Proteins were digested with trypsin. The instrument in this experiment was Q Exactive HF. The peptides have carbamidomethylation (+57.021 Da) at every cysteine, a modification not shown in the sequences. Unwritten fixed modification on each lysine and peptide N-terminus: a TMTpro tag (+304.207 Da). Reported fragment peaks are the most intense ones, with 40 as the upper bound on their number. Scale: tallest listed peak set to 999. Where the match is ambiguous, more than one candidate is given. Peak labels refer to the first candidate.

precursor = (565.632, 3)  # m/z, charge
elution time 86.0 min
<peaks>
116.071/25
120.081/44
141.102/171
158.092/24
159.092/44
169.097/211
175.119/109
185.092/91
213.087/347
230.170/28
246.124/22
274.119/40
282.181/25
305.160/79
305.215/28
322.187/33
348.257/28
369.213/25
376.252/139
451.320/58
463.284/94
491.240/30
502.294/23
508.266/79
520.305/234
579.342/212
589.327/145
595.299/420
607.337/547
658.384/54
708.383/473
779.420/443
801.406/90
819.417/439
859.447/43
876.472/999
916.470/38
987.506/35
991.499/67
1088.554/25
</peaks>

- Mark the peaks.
  - imm. F, 120.08
- internal-PA-CO, 141.10
- y1-NH3, 158.09
- imm. W, 159.09
- internal-PA, 169.10
- y1, 175.12
- internal-SP, 185.09
- internal-PD, 213.09
- y3-NH3++, 246.12
- internal-SW, 274.12
- internal-PAI, 282.18
- y2-NH3, 305.16
- intact tag, 305.22
- y2, 322.19
- a1, 348.26
- internal-PAIS, 369.21
- b1, 376.25
- b2, 463.28
- y3-NH3, 491.24
- b3-H2O, 502.29
- y3, 508.27
- b3, 520.31
- a4, 579.34
- b4-H2O, 589.33
- y4, 595.30
- b4, 607.34
- y5, 708.38
- y6, 779.42
- b6-H2O, 801.41
- b6, 819.42
- y7-NH3, 859.45
- y7, 876.47
- b7, 916.47
- b8, 987.51
- y8, 991.50
- y9, 1088.55

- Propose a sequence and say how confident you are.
  ASGSPDPAISWFR
Match confidence: 99%

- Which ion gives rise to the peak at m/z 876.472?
  What appears at m/z 876.472 is y7, namely the last 7 residues (PAISWFR), charge 1+.